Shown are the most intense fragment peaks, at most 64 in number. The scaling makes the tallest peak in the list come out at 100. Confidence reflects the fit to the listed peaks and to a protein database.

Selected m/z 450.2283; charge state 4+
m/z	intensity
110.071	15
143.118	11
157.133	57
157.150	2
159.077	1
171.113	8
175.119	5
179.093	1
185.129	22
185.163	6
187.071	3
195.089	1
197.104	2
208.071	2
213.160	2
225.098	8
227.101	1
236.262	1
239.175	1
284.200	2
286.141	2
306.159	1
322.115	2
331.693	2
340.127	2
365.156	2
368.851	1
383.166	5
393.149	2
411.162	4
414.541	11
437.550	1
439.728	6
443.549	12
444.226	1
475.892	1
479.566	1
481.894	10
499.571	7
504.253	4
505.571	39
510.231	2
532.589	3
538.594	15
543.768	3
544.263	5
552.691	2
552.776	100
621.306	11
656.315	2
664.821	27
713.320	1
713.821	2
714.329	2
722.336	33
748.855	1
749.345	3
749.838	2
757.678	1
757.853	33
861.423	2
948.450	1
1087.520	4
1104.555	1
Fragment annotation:
* 175.119 = y1
* 306.159 = y2
* 331.693 = y5²⁺
* 439.728 = y7²⁺
* 1104.555 = y9
* 552.776 = y9²⁺
* 368.851 = y9³⁺
* 621.306 = y10²⁺
* 414.541 = y10³⁺
* 664.821 = y11²⁺
* 443.549 = y11³⁺
* 722.336 = y12²⁺
* 481.894 = y12³⁺
* 757.853 = y13²⁺
* 505.571 = y13³⁺
* 538.594 = y14³⁺
* 185.129 = b2
* 284.200 = b3
* 861.423 = y7-NH3
* 1087.520 = y9-NH3
* 543.768 = y9-H2O²⁺
* 544.263 = y9-NH3²⁺
* 656.315 = y11-NH3²⁺
* 713.821 = y12-NH3²⁺
* 748.855 = y13-H2O²⁺
* 749.345 = y13-NH3²⁺
* 157.133 = a2
* 143.118 = int VA-CO
* 159.077 = int AD-CO
* 171.113 = int VA
* 185.163 = int LV-CO
* 187.071 = int AD
* 197.104 = int SH-CO
* 213.160 = int LV
* 225.098 = int SH
* 227.101 = int PE
* 286.141 = int VAD
* 322.115 = int DSH-H2O
* 340.127 = int DSH
* 411.162 = int ADSH
* 110.071 = immonium H
* 714.329 = y12-NH3²⁺ isotope
Matches:
#1 ALVADSHPESERISMR (high, 99%)
Mods: none; Calculated mass: 1796.8839 Da; Error: +0.1 ppm; Backbone bonds with an ion: 10 of 15; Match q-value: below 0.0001

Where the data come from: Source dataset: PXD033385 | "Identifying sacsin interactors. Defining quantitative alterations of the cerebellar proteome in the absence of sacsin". The study covers Homo sapiens and Mus musculus. Proteins were proteolysed with trypsin. MS2 fragmentation method: HCD.